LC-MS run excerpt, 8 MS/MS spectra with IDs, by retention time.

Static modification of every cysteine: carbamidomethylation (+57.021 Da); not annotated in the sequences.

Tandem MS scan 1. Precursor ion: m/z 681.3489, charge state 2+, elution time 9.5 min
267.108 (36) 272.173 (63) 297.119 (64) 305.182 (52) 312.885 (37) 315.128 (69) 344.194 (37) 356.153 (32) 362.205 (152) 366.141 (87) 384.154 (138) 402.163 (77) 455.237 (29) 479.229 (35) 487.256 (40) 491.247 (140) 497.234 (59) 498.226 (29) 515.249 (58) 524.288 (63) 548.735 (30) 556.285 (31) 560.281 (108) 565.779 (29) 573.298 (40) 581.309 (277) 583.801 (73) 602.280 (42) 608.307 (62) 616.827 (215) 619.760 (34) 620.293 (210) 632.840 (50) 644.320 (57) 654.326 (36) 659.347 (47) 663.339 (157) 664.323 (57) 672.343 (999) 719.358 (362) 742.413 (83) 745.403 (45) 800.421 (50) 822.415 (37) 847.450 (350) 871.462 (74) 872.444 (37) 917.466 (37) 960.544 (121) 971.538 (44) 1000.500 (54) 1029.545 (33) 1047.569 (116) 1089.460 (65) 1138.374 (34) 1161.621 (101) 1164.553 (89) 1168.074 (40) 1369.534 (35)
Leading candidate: EANSLKVEEGTGK
Chance of being right: 99%
Labelled peaks: y3 = 305.18, y4 = 362.21, y5 = 491.25, y6 = 620.29, y7 = 719.36, y8 = 847.45, y9 = 960.54, y10 = 1047.57, y10^2+ = 524.29, y11 = 1161.62, y11^2+ = 581.31, y12^2+ = 616.83, b3 = 315.13, b4 = 402.16, b5 = 515.25, b7 = 742.41, b8 = 871.46, b9 = 1000.50, b12^2+ = 608.31, y4-H2O = 344.19, y6-H2O = 602.28, y10-H2O = 1029.55, b3-H2O = 297.12, b4-H2O = 384.15, b5-H2O = 497.23, b5-NH3 = 498.23, p-H2O^2+ = 672.34

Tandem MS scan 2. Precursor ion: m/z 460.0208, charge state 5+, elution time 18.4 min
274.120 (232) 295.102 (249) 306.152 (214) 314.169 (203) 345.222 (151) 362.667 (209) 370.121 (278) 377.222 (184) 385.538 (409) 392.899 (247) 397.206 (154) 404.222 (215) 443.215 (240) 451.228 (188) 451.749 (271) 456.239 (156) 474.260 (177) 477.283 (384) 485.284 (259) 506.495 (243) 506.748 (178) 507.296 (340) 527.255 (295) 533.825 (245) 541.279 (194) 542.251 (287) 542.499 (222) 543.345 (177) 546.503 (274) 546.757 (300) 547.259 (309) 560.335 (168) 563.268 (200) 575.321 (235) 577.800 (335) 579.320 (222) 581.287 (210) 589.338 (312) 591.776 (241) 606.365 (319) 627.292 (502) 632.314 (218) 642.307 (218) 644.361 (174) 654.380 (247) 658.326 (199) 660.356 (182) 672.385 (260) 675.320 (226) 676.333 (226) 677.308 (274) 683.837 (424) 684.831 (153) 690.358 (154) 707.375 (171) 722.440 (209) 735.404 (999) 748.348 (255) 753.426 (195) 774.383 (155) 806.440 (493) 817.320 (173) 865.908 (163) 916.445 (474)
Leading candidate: ICVGHSFELAEHPDESANRK
Chance of being right: 90%
Labelled peaks: y5 = 575.32, y8 = 916.45, y8^3+ = 306.15, y9^2+ = 527.26, y10^2+ = 591.78, y11^2+ = 627.29, y12^2+ = 683.84, y13^2+ = 748.35, b2 = 274.12, y12-NH3^2+ = 675.32

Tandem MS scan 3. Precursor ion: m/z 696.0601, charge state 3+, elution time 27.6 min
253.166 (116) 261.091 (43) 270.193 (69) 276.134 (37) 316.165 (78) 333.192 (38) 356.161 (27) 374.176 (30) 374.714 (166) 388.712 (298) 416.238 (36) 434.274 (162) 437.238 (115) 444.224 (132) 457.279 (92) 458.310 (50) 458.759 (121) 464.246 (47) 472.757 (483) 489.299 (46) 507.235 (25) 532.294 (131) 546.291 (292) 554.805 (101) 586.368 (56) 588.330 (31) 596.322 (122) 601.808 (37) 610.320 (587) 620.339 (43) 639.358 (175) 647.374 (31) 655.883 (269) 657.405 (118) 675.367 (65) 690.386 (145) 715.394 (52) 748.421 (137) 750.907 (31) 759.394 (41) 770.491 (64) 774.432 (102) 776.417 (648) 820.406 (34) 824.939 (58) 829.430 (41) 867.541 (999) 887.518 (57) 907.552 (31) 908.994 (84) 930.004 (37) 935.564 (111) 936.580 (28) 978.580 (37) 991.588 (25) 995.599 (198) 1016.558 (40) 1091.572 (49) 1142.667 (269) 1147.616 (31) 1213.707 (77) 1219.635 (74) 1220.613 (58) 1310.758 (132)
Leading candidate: LRPSANHPAFQPLAQGLLR
Chance of being right: 99%
Labelled peaks: y4 = 458.31, y5 = 586.37, y6 = 657.41, y7 = 770.49, y8 = 867.54, y8^2+ = 434.27, y9 = 995.60, y10 = 1142.67, y11 = 1213.71, y12 = 1310.76, y12^2+ = 655.88, y17^2+ = 908.99, b2 = 270.19, b6 = 639.36, b7 = 776.42, b7^2+ = 388.71, b8^2+ = 437.24, b9^2+ = 472.76, b10 = 1091.57, b10^2+ = 546.29, b11 = 1219.64, b11^2+ = 610.32, b13^2+ = 715.39, b14^2+ = 750.91, y9-NH3 = 978.58, y12-NH3^2+ = 647.37, b2-NH3 = 253.17, b7-NH3 = 759.39, b9-NH3^2+ = 464.25, b11-NH3^2+ = 601.81, a7 = 748.42, p-NH3^3+ = 690.39, int FQ = 276.13, int PAF = 316.17, int PAFQ = 444.22, int PSANH = 507.24
Probable co-eluting peptide: ELMEIVSGAEALK, 2+, precursor 695.37. Ions: b3 = 374.18, y7 = 675.37, y8 = 774.43, y9 = 887.52, y10 = 1016.56

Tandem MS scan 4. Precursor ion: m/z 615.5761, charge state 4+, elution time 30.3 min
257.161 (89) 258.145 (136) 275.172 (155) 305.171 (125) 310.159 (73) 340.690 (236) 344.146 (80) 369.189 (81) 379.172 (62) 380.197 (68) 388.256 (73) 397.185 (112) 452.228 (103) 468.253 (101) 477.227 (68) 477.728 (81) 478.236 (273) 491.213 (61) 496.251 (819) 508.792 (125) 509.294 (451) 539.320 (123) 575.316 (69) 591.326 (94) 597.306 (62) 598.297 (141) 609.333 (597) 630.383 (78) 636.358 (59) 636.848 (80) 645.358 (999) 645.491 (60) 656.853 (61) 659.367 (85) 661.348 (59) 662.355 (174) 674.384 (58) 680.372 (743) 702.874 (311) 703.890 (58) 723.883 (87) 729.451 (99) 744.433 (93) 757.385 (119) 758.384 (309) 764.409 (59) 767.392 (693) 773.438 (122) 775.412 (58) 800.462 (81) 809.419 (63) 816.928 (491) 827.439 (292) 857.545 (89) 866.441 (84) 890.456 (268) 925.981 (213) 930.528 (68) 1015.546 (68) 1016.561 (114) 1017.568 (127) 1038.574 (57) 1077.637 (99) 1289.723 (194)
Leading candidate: HGTTVIAFVEDPDGYKVELIQK
Chance of being right: 99%
Labelled peaks: y2 = 275.17, y3 = 388.26, y5 = 630.38, y6 = 729.45, y7 = 857.55, y9 = 1077.64, y9^2+ = 539.32, y11 = 1289.72, y11^2+ = 645.36, y12^2+ = 702.87, y13^2+ = 767.39, y14^2+ = 816.93, y15^2+ = 890.46, y16^2+ = 925.98, b4 = 397.19, b5 = 496.25, b6 = 609.33, b6^2+ = 305.17, b7 = 680.37, b7^2+ = 340.69, b8 = 827.44, y2-H2O = 257.16, y2-NH3 = 258.15, y11-H2O^2+ = 636.36, y11-NH3^2+ = 636.85, y13-H2O^2+ = 758.38, b4-H2O = 379.17, b5-H2O = 478.24, b6-H2O = 591.33, a4 = 369.19, int VED = 344.15, int FVED = 491.21

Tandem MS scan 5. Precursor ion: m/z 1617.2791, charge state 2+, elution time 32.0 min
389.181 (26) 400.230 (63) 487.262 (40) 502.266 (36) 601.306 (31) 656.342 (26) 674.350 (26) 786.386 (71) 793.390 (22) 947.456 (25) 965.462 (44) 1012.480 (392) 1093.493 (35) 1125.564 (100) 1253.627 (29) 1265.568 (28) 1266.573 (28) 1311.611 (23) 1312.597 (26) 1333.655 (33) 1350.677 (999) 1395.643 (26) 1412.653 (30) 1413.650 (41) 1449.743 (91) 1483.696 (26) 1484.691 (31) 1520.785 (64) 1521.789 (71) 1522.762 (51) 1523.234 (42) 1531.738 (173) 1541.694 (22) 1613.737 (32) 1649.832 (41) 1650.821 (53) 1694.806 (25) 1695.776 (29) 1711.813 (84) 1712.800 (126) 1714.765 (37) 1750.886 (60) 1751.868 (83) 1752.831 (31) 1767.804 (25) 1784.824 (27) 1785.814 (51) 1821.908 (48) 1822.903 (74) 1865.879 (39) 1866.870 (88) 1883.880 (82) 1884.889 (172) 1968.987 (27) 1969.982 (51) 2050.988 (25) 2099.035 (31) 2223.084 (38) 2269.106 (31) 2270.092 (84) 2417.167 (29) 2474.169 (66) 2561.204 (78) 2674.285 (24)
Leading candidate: TAPGAYLSGFGNEFATEAVPGALPEGQNSPQR
Chance of being right: 99%
Labelled peaks: y3 = 400.23, y4 = 487.26, y5 = 601.31, y7 = 786.39, y9 = 1012.48, y10 = 1125.56, y12 = 1253.63, y13 = 1350.68, y14 = 1449.74, y15 = 1520.79, y16 = 1649.83, y17 = 1750.89, y18 = 1821.91, y19 = 1968.99, y22 = 2269.11, b7 = 674.35, b10 = 965.46, b13 = 1265.57, b14 = 1412.65, b15 = 1483.70, b18 = 1784.82, b19 = 1883.88, y13-NH3 = 1333.66, b7-H2O = 656.34, b10-H2O = 947.46, b17-H2O = 1695.78, b18-NH3 = 1767.80, b19-H2O = 1865.88, b19-NH3 = 1866.87, int PGAY = 389.18, int PGAYL = 502.27, b13 isotope = 1266.57, b14 isotope = 1413.65, b15 isotope = 1484.69, y15 isotope = 1521.79, b18 isotope = 1785.81, y18 isotope = 1822.90, b19 isotope = 1884.89, y19 isotope = 1969.98

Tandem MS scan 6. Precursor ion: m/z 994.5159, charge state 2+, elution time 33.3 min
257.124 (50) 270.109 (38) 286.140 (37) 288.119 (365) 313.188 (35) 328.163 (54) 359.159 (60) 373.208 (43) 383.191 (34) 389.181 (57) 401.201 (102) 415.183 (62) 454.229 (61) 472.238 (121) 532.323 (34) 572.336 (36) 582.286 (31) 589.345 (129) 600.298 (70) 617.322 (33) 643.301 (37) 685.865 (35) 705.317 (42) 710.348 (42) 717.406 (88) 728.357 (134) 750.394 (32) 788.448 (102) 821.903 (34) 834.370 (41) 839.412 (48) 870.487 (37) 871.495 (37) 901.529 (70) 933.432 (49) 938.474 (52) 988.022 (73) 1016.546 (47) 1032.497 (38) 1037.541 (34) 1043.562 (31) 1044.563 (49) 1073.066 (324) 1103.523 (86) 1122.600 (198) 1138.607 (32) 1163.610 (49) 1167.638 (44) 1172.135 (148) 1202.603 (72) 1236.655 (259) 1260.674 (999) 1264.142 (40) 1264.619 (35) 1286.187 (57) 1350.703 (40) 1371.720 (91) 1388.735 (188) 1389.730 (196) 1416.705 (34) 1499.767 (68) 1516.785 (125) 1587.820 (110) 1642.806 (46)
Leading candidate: SEALAQQPFDLAQGPLFR
Chance of being right: 99%
Labelled peaks: y4 = 532.32, y5 = 589.35, y6 = 717.41, y7 = 788.45, y8 = 901.53, y9 = 1016.55, y10 = 1163.61, y11 = 1260.67, y12 = 1388.74, y13 = 1516.79, y14 = 1587.82, b3 = 288.12, b4 = 401.20, b5 = 472.24, b6 = 600.30, b7 = 728.36, y12-NH3 = 1371.72, y12-H2O^2+ = 685.87, y13-NH3 = 1499.77, y13-NH3^2+ = 750.39, b3-H2O = 270.11, b4-H2O = 383.19, b5-H2O = 454.23, b6-H2O = 582.29, b7-H2O = 710.35, a4 = 373.21, int QQ = 257.12, int LAQ = 313.19, int AQQ = 328.16, y12 isotope = 1389.73

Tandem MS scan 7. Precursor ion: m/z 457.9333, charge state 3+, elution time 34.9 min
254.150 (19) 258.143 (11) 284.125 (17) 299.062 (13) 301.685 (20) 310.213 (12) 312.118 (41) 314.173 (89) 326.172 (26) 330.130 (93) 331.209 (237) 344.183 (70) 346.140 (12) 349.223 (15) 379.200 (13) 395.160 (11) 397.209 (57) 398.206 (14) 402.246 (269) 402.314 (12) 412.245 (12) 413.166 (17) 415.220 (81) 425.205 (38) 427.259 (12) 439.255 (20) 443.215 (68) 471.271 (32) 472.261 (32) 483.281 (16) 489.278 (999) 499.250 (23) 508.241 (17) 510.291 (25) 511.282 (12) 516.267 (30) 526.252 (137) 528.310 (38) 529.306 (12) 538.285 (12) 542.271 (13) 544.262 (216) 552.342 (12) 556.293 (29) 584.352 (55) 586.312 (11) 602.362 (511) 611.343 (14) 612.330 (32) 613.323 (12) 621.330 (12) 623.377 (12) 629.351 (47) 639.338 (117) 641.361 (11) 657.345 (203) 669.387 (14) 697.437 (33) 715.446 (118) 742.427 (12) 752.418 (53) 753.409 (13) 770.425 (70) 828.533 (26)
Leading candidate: TLEAEILLSAVGR
Chance of being right: 99%
Labelled peaks: y3 = 331.21, y4 = 402.25, y5 = 489.28, y6 = 602.36, y6^2+ = 301.69, y7 = 715.45, y8 = 828.53, b3 = 344.18, b4 = 415.22, b5 = 544.26, b6 = 657.35, b7 = 770.43, y5-H2O = 471.27, y6-H2O = 584.35, y7-H2O = 697.44, y7-H2O^2+ = 349.22, b3-H2O = 326.17, b4-H2O = 397.21, b5-H2O = 526.25, b6-H2O = 639.34, b7-H2O = 752.42, a5 = 516.27, a6 = 629.35, int SAV = 258.14, int EAE-H2O = 312.12, int LEA = 314.17, int EAE = 330.13, int AEIL = 427.26, int LEAE = 443.22

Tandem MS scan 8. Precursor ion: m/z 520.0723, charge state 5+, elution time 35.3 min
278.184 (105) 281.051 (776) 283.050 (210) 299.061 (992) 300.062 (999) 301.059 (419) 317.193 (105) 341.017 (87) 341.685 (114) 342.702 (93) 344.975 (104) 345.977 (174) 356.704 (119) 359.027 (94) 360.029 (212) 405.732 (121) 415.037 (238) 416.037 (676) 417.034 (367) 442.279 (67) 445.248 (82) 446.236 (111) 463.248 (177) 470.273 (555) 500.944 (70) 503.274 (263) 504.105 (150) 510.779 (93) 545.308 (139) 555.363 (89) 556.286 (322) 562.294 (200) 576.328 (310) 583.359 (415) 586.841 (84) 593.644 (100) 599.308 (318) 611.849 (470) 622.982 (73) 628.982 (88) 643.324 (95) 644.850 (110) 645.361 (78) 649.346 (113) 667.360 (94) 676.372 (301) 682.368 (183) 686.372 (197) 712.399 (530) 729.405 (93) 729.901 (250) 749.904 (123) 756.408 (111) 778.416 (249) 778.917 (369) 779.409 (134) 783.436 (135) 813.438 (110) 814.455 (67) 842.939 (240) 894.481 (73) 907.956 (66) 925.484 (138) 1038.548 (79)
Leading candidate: LRAELEAEEGFEALLDKHVEAAR
Chance of being right: 99%
Labelled peaks: y3 = 317.19, y4 = 446.24, y5 = 545.31, y6 = 682.37, y6^2+ = 341.69, y7^2+ = 405.73, y8 = 925.48, y8^2+ = 463.25, y10^2+ = 576.33, y11^2+ = 611.85, y12^2+ = 676.37, y13^2+ = 749.90, y14^2+ = 778.42, y15^2+ = 842.94, y15^3+ = 562.29, y17^3+ = 628.98, b4 = 470.27, b5 = 583.36, b6 = 712.40, b6^2+ = 356.70, b7 = 783.44, y9-H2O^2+ = 510.78, y12-H2O^2+ = 667.36, a4 = 442.28, a5 = 555.36, y14^2+ isotope = 778.92

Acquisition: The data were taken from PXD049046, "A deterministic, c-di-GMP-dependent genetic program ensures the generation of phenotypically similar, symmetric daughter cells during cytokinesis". The material is from Myxococcus xanthus. Conditions of this sample: material: cells; treatment: biotin 100 µM and cephalexin 35 µg/ml; time: 4 h; medium: 1% CTT liquid medium; extract: streptavidin enrichment of biotinylated proteins, on-bead tryptic digest. Digestion enzyme: trypsin. How were the spectra acquired? On Orbitrap Exploris 480, using HCD.